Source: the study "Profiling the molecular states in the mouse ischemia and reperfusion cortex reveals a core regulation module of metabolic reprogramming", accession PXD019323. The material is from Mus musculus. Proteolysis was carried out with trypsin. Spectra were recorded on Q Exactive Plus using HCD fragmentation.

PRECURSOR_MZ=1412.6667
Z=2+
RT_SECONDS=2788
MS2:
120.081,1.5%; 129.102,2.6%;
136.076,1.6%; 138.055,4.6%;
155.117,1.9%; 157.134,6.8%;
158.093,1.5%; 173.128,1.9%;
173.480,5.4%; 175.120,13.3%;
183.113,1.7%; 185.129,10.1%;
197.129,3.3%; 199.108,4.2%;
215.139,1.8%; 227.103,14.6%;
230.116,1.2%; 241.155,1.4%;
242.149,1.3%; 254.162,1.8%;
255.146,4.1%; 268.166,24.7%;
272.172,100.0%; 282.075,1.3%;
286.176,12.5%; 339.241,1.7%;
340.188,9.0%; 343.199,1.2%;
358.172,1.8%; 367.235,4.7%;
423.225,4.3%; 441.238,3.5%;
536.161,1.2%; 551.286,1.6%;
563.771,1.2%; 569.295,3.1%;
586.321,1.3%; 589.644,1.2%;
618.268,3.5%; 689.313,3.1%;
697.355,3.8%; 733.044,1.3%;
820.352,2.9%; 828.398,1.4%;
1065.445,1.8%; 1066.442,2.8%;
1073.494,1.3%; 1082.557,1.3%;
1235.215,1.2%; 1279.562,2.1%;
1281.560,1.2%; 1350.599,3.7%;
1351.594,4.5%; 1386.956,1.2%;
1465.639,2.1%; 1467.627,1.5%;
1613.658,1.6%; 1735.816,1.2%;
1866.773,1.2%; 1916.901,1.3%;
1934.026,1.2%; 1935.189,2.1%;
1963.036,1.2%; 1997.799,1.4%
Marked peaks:
m/z 175.12: y(1) +R
m/z 272.17: y(2) +P
m/z 618.27: y(5) +AC[Carbamidomethyl]D
m/z 820.35: y(7) +MA
m/z 1279.56: y(10) +K[hydroxyisobutyryl]NM
m/z 1350.60: y(11) +A
m/z 1465.64: y(12) +D
m/z 185.13: b(2) +AL
m/z 286.18: b(3) +T
m/z 158.09: y(1)-NH3
m/z 254.16: y(2)-H2O
m/z 255.15: y(2)-NH3
m/z 268.17: b(3)-H2O
m/z 367.24: b(4)-H2O
m/z 157.13: a(2)
m/z 197.13: int VP
m/z 199.11: int PE-CO
m/z 215.14: int LT
m/z 227.10: int PE
m/z 230.12: int TQ
m/z 340.19: int PEL
m/z 343.20: int LTQ
m/z 358.17: int TQQ
m/z 441.24: int PELT
m/z 569.30: int PELTQ
m/z 697.36: int PELTQQ
m/z 120.08: F immonium
m/z 1351.59: y(11) isotope
Sequence: ALTVPELTQQMFDAK[hydroxyisobutyryl]NMMAAC[Carbamidomethyl]DPR
Confidence: 40%
Other candidates: none found
Measured neutral mass: 2823.319 Da